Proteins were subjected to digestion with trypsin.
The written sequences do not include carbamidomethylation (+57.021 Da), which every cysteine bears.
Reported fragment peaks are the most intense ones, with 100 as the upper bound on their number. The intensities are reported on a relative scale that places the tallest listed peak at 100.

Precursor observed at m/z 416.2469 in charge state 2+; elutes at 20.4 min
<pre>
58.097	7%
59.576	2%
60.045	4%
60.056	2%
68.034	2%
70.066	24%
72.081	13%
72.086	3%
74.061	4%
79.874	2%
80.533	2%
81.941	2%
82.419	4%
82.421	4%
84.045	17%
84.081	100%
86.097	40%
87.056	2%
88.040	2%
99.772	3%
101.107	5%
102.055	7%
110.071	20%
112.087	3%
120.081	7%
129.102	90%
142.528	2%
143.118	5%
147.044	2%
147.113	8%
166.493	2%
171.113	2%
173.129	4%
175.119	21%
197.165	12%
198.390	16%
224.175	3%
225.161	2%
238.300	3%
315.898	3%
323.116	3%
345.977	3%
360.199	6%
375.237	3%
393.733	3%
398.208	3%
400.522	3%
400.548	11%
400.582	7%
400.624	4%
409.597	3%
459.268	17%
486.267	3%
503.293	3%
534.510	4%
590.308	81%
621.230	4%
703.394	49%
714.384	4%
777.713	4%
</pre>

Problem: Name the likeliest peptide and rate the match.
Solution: KLMVANR
Confidence: 0.99

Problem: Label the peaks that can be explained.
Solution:
72.081,Imm-V
84.081,Imm-K-NH3
86.097,Imm-L/I
87.056,Imm-N
101.107,a1
112.087,Imm-R-NH3
175.119,y1
224.175,b2-H2O
225.161,b2-NH3
360.199,y3
459.268,y4
590.308,y5
703.394,y6